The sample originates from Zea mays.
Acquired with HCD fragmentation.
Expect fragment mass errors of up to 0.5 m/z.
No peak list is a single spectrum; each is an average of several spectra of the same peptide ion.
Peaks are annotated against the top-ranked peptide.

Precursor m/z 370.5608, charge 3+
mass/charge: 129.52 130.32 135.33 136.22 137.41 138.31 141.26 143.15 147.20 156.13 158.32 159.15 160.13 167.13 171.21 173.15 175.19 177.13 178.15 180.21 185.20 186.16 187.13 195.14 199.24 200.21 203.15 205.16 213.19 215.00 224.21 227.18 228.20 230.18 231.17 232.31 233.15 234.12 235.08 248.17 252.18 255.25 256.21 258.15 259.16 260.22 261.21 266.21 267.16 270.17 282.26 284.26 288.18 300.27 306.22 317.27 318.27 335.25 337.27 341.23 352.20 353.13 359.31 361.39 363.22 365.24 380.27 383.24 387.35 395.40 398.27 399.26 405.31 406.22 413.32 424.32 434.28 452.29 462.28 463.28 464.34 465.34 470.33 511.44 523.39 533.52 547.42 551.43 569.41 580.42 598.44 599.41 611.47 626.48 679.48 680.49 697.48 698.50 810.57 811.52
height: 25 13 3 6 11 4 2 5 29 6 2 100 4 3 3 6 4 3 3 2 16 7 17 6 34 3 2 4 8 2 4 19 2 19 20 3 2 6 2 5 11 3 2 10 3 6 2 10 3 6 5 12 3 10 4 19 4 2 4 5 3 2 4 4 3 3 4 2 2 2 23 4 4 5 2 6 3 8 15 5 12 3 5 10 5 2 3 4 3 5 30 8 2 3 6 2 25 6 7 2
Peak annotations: {"y1 +K": 147.20, "y2 +H": 284.26, "y3 +G": 341.23, "y4 +G": 398.27, "y5 +I": 511.44, "y6 +S": 598.44, "y7 +V": 697.48, "y8 +L": 810.57, "y9^2 +I": 462.28, "b2 +SV": 187.13, "b4 +IL": 413.32, "y2-H2O": 266.21, "b3-H2O": 282.26, "a2": 159.15, "b3 or b6^2": 300.27, "y4+i": 399.26, "y7+i": 698.50, "y8+i": 811.52}
Sequence: SVILVSIGGHK
P(correct): 99%
PTMs: none
Calculated monoisotopic mass: 1108.6604 Da
Explained intensity: 40%
Order taken from the database: S1-V2